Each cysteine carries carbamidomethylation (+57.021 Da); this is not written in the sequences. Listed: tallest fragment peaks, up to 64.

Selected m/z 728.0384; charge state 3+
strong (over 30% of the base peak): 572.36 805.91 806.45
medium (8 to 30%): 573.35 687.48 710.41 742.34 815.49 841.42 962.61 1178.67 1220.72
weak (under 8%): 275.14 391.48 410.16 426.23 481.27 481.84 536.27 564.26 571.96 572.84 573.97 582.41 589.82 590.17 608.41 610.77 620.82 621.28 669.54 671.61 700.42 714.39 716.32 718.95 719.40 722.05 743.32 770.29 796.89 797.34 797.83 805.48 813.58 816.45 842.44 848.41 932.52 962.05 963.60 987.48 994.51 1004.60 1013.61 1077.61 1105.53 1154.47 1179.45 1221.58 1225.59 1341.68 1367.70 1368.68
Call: RPSASSGVVYTDFKDPSQLK
Posterior probability: 99%
PTMs: none
Elemental formula: C96H152N26O32
Calculated monoisotopic mass: 2181.1066 Da
Intensity explained: 63%
Bonds covered: 10 of 19
Protein's organism: Prymnesium parvum
Precursor neutral mass: 2181.093 Da
Order not shown by the fragments: P2-V8, P16-Q18, L19-K20
Identified fragments:
  572.36 y5
  687.48 y6 +D
  815.49 y7 +K
  962.61 y8 +F
  1077.61 y9 +D
  1178.67 y10 +T
  589.82 y10(2+)
  1341.68 y11 +Y
  671.61 y11(2+)
  1013.61 y19(2+)
  742.34 b8
  841.42 b9 +V
  1004.60 b10 +Y
  1105.53 b11 +T
  1220.72 b12 +D
  1367.70 b13 +F
  805.91 b15(2+) +KD
  962.05 b18(2+) +PSQ
  743.32 b8 iso1
  816.45 y7 iso1
  963.60 y8 iso1
  1221.58 b12 iso1
  1368.68 b13 iso1

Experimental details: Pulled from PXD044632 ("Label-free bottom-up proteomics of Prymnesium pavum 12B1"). The biological material was derived from Prymnesium parvum. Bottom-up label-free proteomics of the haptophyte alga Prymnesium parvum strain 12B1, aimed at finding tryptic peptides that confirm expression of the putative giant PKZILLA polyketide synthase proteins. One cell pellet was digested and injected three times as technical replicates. Sample conditions: strain: 12B1; material: lyophilized cell pellet; extract: tryptic peptides (urea/SDS lysate). Digestion was done with trypsin. The measurements used Orbitrap Fusion as the mass spectrometer and CID for fragmentation. The fragment scans are low resolution (about ±0.5 m/z).